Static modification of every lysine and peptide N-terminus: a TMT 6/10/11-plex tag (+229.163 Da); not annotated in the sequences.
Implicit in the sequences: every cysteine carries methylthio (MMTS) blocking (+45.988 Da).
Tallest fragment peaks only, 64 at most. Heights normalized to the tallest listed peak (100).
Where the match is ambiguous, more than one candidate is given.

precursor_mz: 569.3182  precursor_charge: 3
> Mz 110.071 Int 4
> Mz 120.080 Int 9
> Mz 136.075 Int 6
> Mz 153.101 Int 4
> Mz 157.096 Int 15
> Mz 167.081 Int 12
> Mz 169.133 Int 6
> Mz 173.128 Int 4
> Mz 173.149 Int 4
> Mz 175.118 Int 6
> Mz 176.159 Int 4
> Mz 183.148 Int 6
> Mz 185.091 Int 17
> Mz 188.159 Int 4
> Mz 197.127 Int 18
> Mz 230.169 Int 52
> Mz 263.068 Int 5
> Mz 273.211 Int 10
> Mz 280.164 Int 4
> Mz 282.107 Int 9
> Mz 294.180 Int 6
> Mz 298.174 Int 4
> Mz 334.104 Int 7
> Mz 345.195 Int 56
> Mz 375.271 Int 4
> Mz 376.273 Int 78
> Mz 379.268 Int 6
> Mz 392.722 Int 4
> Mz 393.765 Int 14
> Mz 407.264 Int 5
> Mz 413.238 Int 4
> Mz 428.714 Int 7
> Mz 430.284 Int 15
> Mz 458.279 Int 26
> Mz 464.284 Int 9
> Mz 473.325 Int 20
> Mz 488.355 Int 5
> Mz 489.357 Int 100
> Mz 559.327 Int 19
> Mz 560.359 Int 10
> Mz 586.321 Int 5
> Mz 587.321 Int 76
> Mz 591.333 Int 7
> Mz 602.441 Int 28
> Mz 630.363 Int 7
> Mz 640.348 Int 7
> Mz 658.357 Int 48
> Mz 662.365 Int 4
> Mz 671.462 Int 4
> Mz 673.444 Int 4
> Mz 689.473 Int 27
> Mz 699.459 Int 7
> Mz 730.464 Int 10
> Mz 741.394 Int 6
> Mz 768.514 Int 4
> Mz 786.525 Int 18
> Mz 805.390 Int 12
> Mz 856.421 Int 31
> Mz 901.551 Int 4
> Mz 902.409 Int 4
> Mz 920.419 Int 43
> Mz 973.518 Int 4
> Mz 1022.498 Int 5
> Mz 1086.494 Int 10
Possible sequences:
1. DIEAM[+15.9949]DPSILK | 0.99
Formula: C69[13C]8H130N14[15N]2O24S
Theoretical neutral mass: 1704.9374 Da
Ions assigned:
> Mz 110.071 Int 4 "n/a"
> Mz 120.080 Int 9 "n/a"
> Mz 136.075 Int 6 "n/a"
> Mz 153.101 Int 4 "n/a"
> Mz 157.096 Int 15 "int. PS-28"
> Mz 167.081 Int 12 "int. PS-18"
> Mz 169.133 Int 6 "n/a"
> Mz 173.128 Int 4 "n/a"
> Mz 173.149 Int 4 "n/a"
> Mz 175.118 Int 6 "n/a"
> Mz 176.159 Int 4 "n/a"
> Mz 183.148 Int 6 "n/a"
> Mz 185.091 Int 17 "int. PS"
> Mz 188.159 Int 4 "n/a"
> Mz 197.127 Int 18 "n/a"
> Mz 230.169 Int 52 "cleaved tag"
> Mz 263.068 Int 5 "int. M[+15.9949]D"
> Mz 273.211 Int 10 "n/a"
> Mz 280.164 Int 4 "int. PSI-18"
> Mz 282.107 Int 9 "n/a"
> Mz 294.180 Int 6 "n/a"
> Mz 298.174 Int 4 "int. PSI"
> Mz 334.104 Int 7 "int. AM[+15.9949]D"
> Mz 345.195 Int 56 "b1"
> Mz 375.271 Int 4 "n/a"
> Mz 376.273 Int 78 "y1"
> Mz 379.268 Int 6 "n/a"
> Mz 392.722 Int 4 "n/a"
> Mz 393.765 Int 14 "y5^2"
> Mz 407.264 Int 5 "n/a"
> Mz 413.238 Int 4 "n/a"
> Mz 428.714 Int 7 "n/a"
> Mz 430.284 Int 15 "a2"
> Mz 458.279 Int 26 "b2"
> Mz 464.284 Int 9 "n/a"
> Mz 473.325 Int 20 "n/a"
> Mz 488.355 Int 5 "n/a"
> Mz 489.357 Int 100 "y2"
> Mz 559.327 Int 19 "a3"
> Mz 560.359 Int 10 "n/a"
> Mz 586.321 Int 5 "n/a"
> Mz 587.321 Int 76 "b3"
> Mz 591.333 Int 7 "n/a"
> Mz 602.441 Int 28 "y3"
> Mz 630.363 Int 7 "a4"
> Mz 640.348 Int 7 "b4-18"
> Mz 658.357 Int 48 "b4"
> Mz 662.365 Int 4 "n/a"
> Mz 671.462 Int 4 "y4-18"
> Mz 673.444 Int 4 "n/a"
> Mz 689.473 Int 27 "y4"
> Mz 699.459 Int 7 "n/a"
> Mz 730.464 Int 10 "n/a"
> Mz 741.394 Int 6 "b5-64"
> Mz 768.514 Int 4 "y5-18"
> Mz 786.525 Int 18 "y5"
> Mz 805.390 Int 12 "b5"
> Mz 856.421 Int 31 "b6-64"
> Mz 901.551 Int 4 "y6"
> Mz 902.409 Int 4 "b6-18"
> Mz 920.419 Int 43 "b6"
> Mz 973.518 Int 4 "n/a"
> Mz 1022.498 Int 5 "n/a"
> Mz 1086.494 Int 10 "b8-18"

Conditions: The study's record names Mus musculus and Rattus norvegicus. The protease used was trypsin. Measurements were performed with Q Exactive HF as the instrument.